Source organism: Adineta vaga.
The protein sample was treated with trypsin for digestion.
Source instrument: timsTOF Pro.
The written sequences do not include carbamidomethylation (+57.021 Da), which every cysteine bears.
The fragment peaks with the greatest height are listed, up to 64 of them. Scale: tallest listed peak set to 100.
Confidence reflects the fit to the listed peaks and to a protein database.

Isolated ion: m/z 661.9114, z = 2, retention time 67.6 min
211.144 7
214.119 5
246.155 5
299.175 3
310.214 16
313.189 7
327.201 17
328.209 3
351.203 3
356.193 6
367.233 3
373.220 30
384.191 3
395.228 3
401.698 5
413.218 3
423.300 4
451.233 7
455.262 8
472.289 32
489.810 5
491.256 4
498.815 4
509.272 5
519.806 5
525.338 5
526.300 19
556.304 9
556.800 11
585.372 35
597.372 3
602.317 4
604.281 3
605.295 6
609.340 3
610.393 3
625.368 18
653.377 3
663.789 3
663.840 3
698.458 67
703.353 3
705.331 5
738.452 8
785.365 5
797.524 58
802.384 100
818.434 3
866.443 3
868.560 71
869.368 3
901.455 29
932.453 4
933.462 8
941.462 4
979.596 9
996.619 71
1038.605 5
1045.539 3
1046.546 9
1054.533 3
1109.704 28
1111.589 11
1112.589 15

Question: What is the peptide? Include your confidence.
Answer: NVIQAVILVPTR
ID confidence: very high
Also possible: -

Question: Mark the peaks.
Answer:
214.12  b2
310.21  int(LVP)
313.19  int(IQA)
327.20  b3
356.19  y3-NH3
373.22  y3
423.30  int(ILVP)
455.26  b4
472.29  y4
489.81  y9-H2O(2+)
498.82  y9(2+)
509.27  b5-NH3
526.30  b5
585.37  y5
597.37  a6
625.37  b6
698.46  y6
738.45  b7
797.52  y7
868.56  y8
979.60  y9-NH3
996.62  y9
1109.70  y10

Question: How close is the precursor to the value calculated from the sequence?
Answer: theoretical_mz=661.9114; error=+0.1 ppm.

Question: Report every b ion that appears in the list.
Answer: b2, b3, b4, b5, b6 and b7.

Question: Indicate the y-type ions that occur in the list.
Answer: y3, y4, y5, y6, y7, y8, y9 and y10.

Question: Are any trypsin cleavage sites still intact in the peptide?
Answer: No, none.